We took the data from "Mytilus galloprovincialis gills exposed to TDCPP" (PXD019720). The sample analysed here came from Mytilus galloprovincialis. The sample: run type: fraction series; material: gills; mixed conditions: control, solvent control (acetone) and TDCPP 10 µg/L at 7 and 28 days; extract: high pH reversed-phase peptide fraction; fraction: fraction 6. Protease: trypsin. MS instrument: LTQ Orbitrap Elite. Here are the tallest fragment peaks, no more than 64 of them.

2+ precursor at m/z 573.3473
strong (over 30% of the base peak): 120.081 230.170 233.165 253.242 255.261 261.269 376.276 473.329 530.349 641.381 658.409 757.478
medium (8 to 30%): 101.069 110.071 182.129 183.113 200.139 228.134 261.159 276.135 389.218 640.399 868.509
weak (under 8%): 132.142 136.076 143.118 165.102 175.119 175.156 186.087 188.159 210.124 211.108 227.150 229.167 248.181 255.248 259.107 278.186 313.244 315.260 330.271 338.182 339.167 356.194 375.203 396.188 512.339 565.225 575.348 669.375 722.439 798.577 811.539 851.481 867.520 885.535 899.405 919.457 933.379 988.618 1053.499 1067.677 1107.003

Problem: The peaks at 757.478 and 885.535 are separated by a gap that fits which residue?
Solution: The gap comes to 128.057. The residue that fits is glutamine (Q), residue mass 128.059.

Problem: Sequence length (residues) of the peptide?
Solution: Number of residues: 8.

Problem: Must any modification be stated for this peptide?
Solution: Reportable modification: yes; a TMT 6/10/11-plex tag on K8.

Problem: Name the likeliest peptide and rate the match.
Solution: LFQVQGPK(tmt), high, 99%

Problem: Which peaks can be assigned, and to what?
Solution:
376.276	y(1)
473.329	y(2)
530.349	y(3)
658.409	y(4)
757.478	y(5)
885.535	y(6)
261.159	b(2)
389.218	b(3)
512.339	y(3)-H2O
640.399	y(4)-H2O
641.381	y(4)-NH3
868.509	y(6)-NH3
233.165	a(2)
186.087	QG internal
200.139	QV-CO internal
228.134	QV internal
276.135	FQ internal
356.194	QVQ internal
375.203	FQV internal
120.081	immonium F
230.170	intact tag